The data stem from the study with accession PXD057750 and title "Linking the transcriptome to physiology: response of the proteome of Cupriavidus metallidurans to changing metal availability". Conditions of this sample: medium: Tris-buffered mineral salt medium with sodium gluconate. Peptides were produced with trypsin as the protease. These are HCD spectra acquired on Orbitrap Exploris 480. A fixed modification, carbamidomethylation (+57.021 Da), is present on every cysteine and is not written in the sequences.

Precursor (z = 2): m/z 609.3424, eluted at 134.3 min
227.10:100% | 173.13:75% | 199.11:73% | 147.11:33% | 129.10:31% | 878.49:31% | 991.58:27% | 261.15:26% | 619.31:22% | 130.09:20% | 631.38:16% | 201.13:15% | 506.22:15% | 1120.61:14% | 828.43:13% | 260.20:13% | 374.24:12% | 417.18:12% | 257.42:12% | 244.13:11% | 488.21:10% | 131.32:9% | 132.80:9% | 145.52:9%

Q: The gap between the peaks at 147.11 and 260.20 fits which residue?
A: Peak-to-peak difference 113.09; matches leucine or isoleucine (L/I), residue mass 113.08.

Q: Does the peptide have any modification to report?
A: No reportable modification.

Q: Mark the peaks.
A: y1 +K (147.11), y2 +I (260.20), y8 (878.49), y9 +L (991.58), b2 +PE (227.10), y1-H2O (129.10), y1-NH3 (130.09), a2 (199.11)

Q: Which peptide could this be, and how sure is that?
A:
- PELSAFEALIK, 0.99